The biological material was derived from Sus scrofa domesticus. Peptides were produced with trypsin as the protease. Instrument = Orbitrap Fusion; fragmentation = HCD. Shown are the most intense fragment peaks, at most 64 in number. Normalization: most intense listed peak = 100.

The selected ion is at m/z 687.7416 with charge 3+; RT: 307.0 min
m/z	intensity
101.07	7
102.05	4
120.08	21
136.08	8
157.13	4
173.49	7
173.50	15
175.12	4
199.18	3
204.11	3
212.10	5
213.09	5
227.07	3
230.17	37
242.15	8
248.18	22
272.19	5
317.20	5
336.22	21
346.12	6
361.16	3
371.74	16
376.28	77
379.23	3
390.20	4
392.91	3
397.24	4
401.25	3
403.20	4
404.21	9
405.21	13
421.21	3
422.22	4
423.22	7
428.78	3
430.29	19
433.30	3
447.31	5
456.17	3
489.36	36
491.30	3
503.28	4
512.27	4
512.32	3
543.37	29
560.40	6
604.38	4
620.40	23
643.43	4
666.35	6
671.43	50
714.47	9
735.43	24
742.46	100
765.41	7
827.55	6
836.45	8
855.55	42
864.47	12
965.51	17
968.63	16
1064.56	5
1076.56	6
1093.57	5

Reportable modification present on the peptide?
Yes. What should be reported: a TMT 6/10/11-plex tag on the N-terminus and a TMT 6/10/11-plex tag on K14.

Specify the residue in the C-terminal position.
Lysine [K].

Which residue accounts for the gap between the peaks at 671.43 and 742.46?
Gap of 71.03 observed, consistent with residue mass 71.04 for alanine (A).

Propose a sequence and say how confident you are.
1. (+229.16)-SLLQAILQTEDMLK(+229.16) 0.99

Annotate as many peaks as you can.
376.28: y1 +K(+229.16); 489.36: y2 +L; 620.40: y3 +M; 735.43: y4 +D; 864.47: y5 +E; 965.51: y6 +T; 1093.57: y7 +Q; 317.20: b1 +(+229.16)-S; 430.29: b2 +L; 543.37: b3 +L; 671.43: b4 +Q; 742.46: b5 +A; 855.55: b6 +I; 968.63: b7 +L; 1076.56: y7-17; 643.43: a4; 714.47: a5; 827.55: a6; 242.15: internal LQ; 346.12: internal TED; 101.07: Q immonium; 102.05: E immonium; 230.17: tag ion

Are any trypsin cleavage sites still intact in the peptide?
No missed cleavages.

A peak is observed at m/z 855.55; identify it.
It is b6 at m/z 855.55: the first 6 residues (SLLQAI), charge 1+.

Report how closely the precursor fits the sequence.
The deviation from the calculated m/z of 687.7392 is +3.5 ppm.

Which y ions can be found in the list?
y1, y2, y3, y4, y5, y6 and y7.